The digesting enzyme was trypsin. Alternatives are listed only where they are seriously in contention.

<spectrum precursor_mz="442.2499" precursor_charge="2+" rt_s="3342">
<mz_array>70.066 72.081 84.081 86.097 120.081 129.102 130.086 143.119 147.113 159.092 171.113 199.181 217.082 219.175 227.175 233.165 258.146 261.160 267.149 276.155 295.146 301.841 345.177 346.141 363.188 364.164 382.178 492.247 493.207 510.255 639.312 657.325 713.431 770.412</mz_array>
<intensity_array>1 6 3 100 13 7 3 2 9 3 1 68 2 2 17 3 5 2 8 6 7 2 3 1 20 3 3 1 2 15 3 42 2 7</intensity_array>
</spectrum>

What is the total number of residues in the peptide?
The peptide is 7 residues long.

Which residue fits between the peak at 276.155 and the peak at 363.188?
A difference of 87.033 is observed; it matches serine (S), residue mass 87.032.

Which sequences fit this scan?
LLFFSEK (confidence 99%)

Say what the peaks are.
147.113	y1
276.155	y2
363.188	y3
510.255	y4
657.325	y5
770.412	y6
227.175	b2
129.102	y1-H2O
130.086	y1-NH3
258.146	y2-H2O
345.177	y3-H2O
492.247	y4-H2O
639.312	y5-H2O
199.181	a2
217.082	int. SE
233.165	int. LF-CO
261.160	int. LF
267.149	int. FF-CO
295.146	int. FF
364.164	int. FFS-H2O
382.178	int. FFS
84.081	immonium K-NH3
86.097	immonium L/I
120.081	immonium F